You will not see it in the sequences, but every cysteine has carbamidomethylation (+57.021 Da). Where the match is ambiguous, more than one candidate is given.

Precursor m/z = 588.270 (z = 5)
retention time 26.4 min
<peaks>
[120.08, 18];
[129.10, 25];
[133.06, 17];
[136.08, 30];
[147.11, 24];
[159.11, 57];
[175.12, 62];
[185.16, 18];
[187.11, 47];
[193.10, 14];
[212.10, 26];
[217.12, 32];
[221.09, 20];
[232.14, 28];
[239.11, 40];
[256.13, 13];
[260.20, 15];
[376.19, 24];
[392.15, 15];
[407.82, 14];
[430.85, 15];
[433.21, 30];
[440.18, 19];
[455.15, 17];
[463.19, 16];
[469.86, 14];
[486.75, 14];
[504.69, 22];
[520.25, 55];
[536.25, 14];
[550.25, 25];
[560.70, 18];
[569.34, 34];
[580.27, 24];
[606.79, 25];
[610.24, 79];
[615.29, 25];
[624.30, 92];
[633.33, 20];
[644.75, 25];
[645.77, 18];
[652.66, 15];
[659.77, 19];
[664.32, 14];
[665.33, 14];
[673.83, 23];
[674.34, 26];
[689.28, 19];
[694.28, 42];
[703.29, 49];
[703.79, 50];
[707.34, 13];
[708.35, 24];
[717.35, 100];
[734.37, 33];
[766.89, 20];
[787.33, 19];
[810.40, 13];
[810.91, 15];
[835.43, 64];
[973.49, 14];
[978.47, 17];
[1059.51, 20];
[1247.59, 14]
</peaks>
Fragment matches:
- 159.11: internal-VS-CO
- 175.12: y1
- 187.11: internal-VS
- 212.10: internal-PN
- 376.19: y4
- 433.21: y5
- 486.75: y10^2+
- 504.69: b9^2+
- 520.25: y6
- 610.24: b11^2+
- 615.29: y13-H2O^2+
- 624.30: y13^2+
- 633.33: y7
- 659.77: b12^2+
- 665.33: y14-NH3^2+
- 673.83: y14^2+
- 674.34: y14^2+ isotope
- 694.28: b13-H2O^2+
- 703.29: b13^2+
- 703.79: b13^2+ isotope
- 708.35: y15-H2O^2+
- 717.35: y15^2+
- 734.37: y8
- 766.89: y16^2+
- 787.33: b15-H2O^2+
- 810.40: y17^2+
- 835.43: y9
- 1059.51: y11
- 1247.59: y13
Candidate: ESRMSGECAPNVSVSVSTSHTTISGGGSR
Estimated confidence: high
Other possibilities: -
PTMs: only the fixed ones
Molecular formula: C115H193N39O47S2
Monoisotopic mass: 2936.3352 Da
Backbone bonds with an ion: 16 of 28
Protein's organism: Homo sapiens
Measured neutral mass: 2936.314 Da
Peptide ends: one end was not made by the enzyme

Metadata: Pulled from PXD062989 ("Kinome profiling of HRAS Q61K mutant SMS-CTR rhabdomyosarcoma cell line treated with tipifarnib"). The sample is from Homo sapiens. Experimental condition: strain: SMS-CTR; material: rhabdomyosarcoma cell line; genotype: HRAS Q61K mutant; extract: multiplexed kinase inhibitor bead enrichment. Proteins were cut into peptides with trypsin. The instrument was Q Exactive HF, and the fragmentation method was HCD.